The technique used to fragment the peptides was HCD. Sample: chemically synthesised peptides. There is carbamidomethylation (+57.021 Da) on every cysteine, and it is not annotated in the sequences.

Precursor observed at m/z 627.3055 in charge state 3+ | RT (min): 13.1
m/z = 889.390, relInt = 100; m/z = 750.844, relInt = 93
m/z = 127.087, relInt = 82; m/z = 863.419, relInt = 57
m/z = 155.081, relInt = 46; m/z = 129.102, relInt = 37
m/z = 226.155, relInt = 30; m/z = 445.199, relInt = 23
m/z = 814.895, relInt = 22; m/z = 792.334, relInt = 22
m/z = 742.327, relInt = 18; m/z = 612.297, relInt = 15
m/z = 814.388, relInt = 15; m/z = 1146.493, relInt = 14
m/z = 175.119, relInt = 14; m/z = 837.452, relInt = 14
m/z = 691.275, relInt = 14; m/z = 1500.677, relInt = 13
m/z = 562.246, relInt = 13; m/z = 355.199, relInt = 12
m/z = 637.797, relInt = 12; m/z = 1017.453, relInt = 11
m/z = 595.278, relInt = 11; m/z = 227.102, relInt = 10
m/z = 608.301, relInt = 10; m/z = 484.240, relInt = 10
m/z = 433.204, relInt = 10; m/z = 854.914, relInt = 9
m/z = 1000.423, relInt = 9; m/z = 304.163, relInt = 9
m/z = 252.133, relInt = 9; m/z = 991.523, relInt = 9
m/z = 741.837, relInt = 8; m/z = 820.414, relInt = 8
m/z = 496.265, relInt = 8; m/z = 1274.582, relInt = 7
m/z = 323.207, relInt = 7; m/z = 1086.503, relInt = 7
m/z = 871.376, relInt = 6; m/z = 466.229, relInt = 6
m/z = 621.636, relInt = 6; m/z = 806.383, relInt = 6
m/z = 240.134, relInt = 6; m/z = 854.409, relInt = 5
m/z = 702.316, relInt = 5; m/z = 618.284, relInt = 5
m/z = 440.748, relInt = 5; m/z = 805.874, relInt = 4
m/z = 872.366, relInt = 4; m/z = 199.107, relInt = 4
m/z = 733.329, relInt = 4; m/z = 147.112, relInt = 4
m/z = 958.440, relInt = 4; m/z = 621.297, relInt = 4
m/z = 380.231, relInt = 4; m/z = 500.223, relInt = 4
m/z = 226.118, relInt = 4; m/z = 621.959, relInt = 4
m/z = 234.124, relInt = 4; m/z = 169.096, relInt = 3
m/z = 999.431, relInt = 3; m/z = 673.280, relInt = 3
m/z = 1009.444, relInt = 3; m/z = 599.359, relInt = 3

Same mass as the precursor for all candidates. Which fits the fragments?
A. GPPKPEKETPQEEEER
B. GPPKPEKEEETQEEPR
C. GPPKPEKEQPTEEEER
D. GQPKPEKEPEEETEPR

C
b and y ions matched in the spectrum: 16 for A, 13 for B, 21 for C and 5 for D.

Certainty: confident
Marked peaks:
a2: 127.087
b2: 155.081
y1: 175.119
internal PT: 199.107
internal QP: 226.118
internal PK: 226.155
internal PE: 227.102
b3-H2O: 234.124
b3: 252.133
y2: 304.163
internal PPK: 323.207
internal KPE: 355.199
b4: 380.231
y3: 433.204
y7++: 445.199
internal PEKE: 484.240
b9++: 496.265
y8-H2O++: 500.223
y4: 562.246
y15+++: 608.301
internal PEKEQ: 612.297
precursor-H2O+++: 621.297
precursor-NH3+++: 621.636
y10++: 637.797
y5-H2O: 673.280
y11++: 702.316
y12-H2O++: 741.837
y12-NH3++: 742.327
y12++: 750.844
y6: 792.334
y13-NH3++: 806.383
y13++: 814.895
y14-H2O++: 854.409
y14-NH3++: 854.914
y14++: 863.419
y7-H2O: 871.376
y7-NH3: 872.366
y7: 889.390
b9: 991.523
y8-H2O: 999.431
y8-NH3: 1000.423
y8: 1017.453
y9: 1146.493
y10: 1274.582
y12: 1500.677